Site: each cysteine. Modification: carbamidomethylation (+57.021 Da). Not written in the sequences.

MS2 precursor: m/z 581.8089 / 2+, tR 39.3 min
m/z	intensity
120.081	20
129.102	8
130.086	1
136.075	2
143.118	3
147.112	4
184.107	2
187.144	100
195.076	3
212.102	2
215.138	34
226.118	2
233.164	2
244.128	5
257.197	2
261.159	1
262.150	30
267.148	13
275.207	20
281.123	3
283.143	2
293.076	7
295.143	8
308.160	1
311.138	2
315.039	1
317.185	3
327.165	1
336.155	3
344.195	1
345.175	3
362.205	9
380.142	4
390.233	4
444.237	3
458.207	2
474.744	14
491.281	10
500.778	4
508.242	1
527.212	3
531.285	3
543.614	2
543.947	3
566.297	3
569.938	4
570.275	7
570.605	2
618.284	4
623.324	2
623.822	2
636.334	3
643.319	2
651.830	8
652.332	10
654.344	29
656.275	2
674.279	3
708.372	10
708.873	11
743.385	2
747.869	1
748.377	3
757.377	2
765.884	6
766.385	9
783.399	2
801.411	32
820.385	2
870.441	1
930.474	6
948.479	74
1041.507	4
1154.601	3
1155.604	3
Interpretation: TLFFYTDKK [confident, 99%]
Precursor error: -3.2 ppm | Intensity explained: 70% | Source protein: Signal-transducing adaptor protein 1 (STAP1, Q9ULZ2) | Residues: 53-61 | Organism: Homo sapiens | Measured neutral mass: 1161.603 Da | Residues the ladder does not order: none
Peaks accounted for: 147.11 y1, 275.21 y2, 390.23 y3, 491.28 y4, 654.34 y5, 801.41 y6, 948.48 y7, 474.74 y7++, 531.29 y8++, 215.14 b2, 362.21 b3, 129.10 y1-H2O, 130.09 y1-NH3, 257.20 y2-H2O, 636.33 y5-H2O, 783.40 y6-H2O, 930.47 y7-H2O, 344.20 b3-H2O, 187.14 a2, 233.16 int(LF-CO), 244.13 int(DK), 261.16 int(LF), 267.15 int(FF-CO), 283.14 int(FY-CO), 295.14 int(FF), 311.14 int(FY), 327.17 int(TDK-H2O), 345.18 int(TDK), 380.14 int(YTD), 458.21 int(FFY), 508.24 int(YTDK), 527.21 int(FYTD), 120.08 immonium F, 136.08 immonium Y

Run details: Material from Homo sapiens was analysed. Fragmentation was carried out by HCD.